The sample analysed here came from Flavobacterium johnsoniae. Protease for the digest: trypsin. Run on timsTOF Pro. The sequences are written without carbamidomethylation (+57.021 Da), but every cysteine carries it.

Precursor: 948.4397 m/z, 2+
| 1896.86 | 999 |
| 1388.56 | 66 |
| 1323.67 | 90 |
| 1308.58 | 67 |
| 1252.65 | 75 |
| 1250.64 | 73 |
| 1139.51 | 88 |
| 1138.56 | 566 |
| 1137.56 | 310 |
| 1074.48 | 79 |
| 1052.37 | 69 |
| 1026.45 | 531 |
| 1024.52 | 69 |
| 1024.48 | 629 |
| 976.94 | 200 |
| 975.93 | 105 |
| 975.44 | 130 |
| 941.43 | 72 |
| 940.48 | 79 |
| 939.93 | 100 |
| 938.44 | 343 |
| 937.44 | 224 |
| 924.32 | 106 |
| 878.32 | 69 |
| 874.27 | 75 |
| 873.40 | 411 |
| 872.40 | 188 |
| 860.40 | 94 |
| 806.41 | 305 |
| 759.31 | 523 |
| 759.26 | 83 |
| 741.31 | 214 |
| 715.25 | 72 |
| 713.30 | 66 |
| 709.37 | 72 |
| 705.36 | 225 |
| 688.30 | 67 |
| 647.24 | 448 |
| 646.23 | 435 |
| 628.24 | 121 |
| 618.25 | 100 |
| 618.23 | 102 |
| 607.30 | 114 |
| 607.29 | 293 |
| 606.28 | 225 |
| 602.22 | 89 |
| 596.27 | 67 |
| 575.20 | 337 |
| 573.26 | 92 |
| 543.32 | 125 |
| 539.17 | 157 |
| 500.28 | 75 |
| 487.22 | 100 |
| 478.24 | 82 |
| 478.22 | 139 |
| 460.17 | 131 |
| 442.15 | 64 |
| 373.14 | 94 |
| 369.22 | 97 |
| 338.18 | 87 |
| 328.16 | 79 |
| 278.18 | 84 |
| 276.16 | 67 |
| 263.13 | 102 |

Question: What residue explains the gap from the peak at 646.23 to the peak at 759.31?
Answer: A gap of 113.08 fits leucine or isoleucine (L/I), residue mass 113.08.

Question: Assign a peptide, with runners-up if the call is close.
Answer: ADADSDAIISMTVQSDTR, probability 99%

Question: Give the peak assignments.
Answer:
1024.48: y9
759.31: b8
646.23: b7
575.20: b6
1137.56: y10
806.41: y7
606.28: y5
705.36: y6
937.44: y8
741.31: b8-H2O
872.40: b9
478.22: y4
460.17: b5
939.93: p-NH3²⁺
373.14: b4
1250.64: y11
941.43: b10-H2O
276.16: y2
442.15: b5-H2O

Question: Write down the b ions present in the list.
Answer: b4, b5, b6, b7, b8 and b9.

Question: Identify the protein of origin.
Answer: Hydrophobic/amphiphilic exporter-1, HAE1 family/multidrug efflux pump (SAMN05444388_11042, A0A1M5SLD0), residues 132 to 149 (shared; other genes: 1).

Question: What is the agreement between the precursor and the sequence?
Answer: The error is +3.7 ppm relative to the theoretical m/z of 948.4362.